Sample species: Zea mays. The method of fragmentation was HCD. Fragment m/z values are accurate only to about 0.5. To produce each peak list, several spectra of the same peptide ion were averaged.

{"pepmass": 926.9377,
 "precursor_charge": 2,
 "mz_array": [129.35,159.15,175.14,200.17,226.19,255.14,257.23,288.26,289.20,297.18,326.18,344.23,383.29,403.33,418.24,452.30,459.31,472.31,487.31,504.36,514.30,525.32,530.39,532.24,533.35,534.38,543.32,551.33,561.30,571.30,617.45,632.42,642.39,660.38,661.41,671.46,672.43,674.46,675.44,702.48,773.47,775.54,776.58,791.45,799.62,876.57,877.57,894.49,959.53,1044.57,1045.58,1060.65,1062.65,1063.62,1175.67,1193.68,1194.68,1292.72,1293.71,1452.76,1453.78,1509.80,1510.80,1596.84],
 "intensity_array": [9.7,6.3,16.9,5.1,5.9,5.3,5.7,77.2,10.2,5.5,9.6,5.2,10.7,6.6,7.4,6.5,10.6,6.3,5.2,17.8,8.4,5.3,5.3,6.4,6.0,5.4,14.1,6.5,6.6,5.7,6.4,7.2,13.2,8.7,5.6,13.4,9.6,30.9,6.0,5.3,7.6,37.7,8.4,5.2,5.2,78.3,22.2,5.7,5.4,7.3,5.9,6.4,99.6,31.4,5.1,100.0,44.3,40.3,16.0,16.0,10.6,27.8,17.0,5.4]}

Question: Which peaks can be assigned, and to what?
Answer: y1 +R 175.14, y2 +L 288.26, y3 +D 403.33, y4 +T 504.36, y5 +L 617.45, y6 +G 674.46, y7 +T 775.54, y8 +T 876.57, y9 +W 1062.65, y10 +M 1193.68, y11 +V 1292.72, y12 +C[+57.0215] 1452.76, y13 +G 1509.80, y14 +S 1596.84, b3 +AGA 200.17, b4 +G 257.23, b5 +S 344.23, b7 +GC[+57.0215] 561.30, b8 +V 660.38, b9 +M 791.45, y4-NH3 487.31, y9-H2O 1044.57, y10-H2O 1175.67, b5-H2O 326.18, b6-H2O 383.29, b7-H2O 543.32, b8-H2O 642.39, b9-H2O 773.47, b10-H2O 959.53, b11-H2O 1060.65, a8 632.42, W immonium 159.15, y6 13C 675.44, y7 13C 776.58, y8 13C 877.57, y9 13C 1063.62, y10 13C 1194.68, y11 13C 1293.71, y12 13C 1453.78, y13 13C 1510.80

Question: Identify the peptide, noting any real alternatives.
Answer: AGAGSGC[+57.0215]VMWTTGLTDLR
Conf.: high, 99%

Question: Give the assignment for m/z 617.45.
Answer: m/z 617.45 is labelled y5, which refers to the last 5 residues (LTDLR), charge 1+.

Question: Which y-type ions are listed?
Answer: y1, y2, y3, y4, y5, y6, y7, y8, y9, y10, y11, y12, y13 and y14.